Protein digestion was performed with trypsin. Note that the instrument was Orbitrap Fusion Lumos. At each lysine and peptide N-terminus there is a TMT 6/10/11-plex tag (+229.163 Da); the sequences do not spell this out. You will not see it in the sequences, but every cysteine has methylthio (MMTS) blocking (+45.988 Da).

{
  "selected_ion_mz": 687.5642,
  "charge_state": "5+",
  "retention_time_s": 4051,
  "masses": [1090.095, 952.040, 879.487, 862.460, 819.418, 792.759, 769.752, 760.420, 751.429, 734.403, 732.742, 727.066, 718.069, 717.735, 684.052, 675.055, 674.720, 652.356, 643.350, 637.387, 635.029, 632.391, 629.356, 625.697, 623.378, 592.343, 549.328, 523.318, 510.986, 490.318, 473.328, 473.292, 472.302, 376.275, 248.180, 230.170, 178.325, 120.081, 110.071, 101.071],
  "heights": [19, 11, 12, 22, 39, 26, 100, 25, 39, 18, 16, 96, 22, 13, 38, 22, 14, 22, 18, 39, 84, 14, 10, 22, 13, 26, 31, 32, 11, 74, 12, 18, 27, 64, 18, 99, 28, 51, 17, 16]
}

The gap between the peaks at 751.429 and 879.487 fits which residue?
The gap amounts to 128.058; the matching residue is glutamine (Q) at residue mass 128.059.

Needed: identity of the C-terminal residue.
Lysine, i.e. K.

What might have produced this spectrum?
LGKADETKDEQFEQCVQNFNK
Estimated confidence: 0.99
Alternatives: none

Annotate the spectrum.
376.28 y1 +K; 490.32 y2 +N; 637.39 y3 +F; 751.43 y4 +N; 879.49 y5 +Q; 472.30 b5²⁺; 510.99 b8³⁺ +ETK; 549.33 b9³⁺ +D; 592.34 b10³⁺ +E; 952.04 b11²⁺ +Q; 635.03 b11³⁺; 684.05 b12³⁺ +F; 1090.10 b13²⁺ +E; 727.07 b13³⁺; 769.75 b14³⁺ +Q; 819.42 b15³⁺ +C; 473.29 y2-NH3; 734.40 y4-NH3; 862.46 y5-NH3; 101.07 imm Q; 120.08 imm F; 230.17 whole tag